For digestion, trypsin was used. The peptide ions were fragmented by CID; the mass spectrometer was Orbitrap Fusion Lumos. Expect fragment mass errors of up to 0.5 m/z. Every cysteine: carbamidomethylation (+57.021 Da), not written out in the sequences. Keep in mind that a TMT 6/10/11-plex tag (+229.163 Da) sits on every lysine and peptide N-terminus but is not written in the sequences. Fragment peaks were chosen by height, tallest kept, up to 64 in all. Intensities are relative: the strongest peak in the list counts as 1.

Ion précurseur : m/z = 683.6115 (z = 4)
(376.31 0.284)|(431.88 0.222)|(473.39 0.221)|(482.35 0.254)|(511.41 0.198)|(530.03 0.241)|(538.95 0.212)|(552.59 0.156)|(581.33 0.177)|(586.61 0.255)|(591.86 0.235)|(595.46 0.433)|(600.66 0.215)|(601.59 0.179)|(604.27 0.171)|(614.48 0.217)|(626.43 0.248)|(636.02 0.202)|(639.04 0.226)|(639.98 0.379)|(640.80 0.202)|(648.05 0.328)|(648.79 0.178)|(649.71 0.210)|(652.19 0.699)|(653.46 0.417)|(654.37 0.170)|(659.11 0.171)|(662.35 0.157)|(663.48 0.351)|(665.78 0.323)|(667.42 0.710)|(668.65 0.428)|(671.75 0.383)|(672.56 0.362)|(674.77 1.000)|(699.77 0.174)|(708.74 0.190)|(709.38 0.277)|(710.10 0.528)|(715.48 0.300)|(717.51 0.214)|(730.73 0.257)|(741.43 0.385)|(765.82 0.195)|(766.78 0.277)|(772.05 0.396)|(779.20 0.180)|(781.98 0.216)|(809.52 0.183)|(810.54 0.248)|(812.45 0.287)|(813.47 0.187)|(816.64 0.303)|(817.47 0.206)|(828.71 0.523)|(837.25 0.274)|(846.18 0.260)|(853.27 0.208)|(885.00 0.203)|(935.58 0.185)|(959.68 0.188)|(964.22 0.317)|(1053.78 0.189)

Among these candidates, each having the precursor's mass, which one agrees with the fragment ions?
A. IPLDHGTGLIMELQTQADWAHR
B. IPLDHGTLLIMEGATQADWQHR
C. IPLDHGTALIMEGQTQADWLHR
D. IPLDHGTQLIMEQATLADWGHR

B
b and y ion matches: 8 for A, 23 for B, 7 for C and 9 for D.

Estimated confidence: secure
Peak annotations: 626.43 y4, 741.43 y5, 812.45 y6, 715.48 y12++, 772.05 y13++, 828.71 y14++, 885.00 y15++, 964.22 y17++, 431.88 b6++, 482.35 b7++, 538.95 b8++, 595.46 b9++, 652.19 b10++, 717.51 b11++, 781.98 b12++, 810.54 b13++, 846.18 b14++, 1053.78 b18++, 935.58 y16++ or a7, 813.47 y6 M+1